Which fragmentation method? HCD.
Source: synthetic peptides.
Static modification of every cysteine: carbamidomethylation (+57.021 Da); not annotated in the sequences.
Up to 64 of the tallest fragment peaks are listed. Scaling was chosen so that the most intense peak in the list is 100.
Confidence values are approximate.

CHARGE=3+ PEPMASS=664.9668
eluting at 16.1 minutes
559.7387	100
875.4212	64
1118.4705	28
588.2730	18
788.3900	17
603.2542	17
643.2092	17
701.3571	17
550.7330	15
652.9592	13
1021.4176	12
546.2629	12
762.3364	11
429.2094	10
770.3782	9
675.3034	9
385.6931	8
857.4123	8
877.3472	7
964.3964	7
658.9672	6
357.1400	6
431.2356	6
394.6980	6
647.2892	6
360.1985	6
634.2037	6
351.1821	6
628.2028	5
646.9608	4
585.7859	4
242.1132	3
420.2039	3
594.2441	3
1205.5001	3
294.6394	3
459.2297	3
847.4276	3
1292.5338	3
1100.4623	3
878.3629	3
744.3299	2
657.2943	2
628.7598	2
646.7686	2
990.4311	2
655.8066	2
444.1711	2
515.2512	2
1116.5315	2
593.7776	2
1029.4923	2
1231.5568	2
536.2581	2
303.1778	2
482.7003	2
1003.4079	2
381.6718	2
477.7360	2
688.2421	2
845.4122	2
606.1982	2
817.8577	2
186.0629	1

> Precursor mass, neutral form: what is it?
Using (m/z − 1.00728) × 3, the mass is 1991.879 Da.

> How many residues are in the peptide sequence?
It contains 20 residues.

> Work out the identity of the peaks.
- y3, 303.18
- y4, 360.20
- y5, 431.24
- y6, 546.26
- y7, 675.30
- y8, 762.34
- y8^2+, 381.67
- y10, 964.40
- y10^2+, 482.70
- y11, 1021.42
- y12, 1118.47
- y12^2+, 559.74
- y13, 1205.50
- y13^2+, 603.25
- y14, 1292.53
- y14^2+, 646.77
- b4, 459.23
- b5, 588.27
- b5^2+, 294.64
- b6, 701.36
- b6^2+, 351.18
- b7, 788.39
- b7^2+, 394.70
- b8, 875.42
- b10, 1029.49
- b10^2+, 515.25
- b11, 1116.53
- b12, 1231.56
- y7-18, 657.29
- y8-18, 744.33
- y11-18, 1003.41
- y12-18, 1100.46
- y12-18^2+, 550.73
- y13-18^2+, 594.24
- b7-18, 770.38
- b7-18^2+, 385.69
- b8-18, 857.41
- b8-18^2+, 429.21
- b9-18^2+, 477.74
- a8, 847.43
- precursor-18^3+, 658.97
- internal SPG, 242.11
- internal PGSD, 357.14
- internal PGSDS, 444.17

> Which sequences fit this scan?
1. RSSQELSSPGSDSEDAGGAR (confidence 0.99)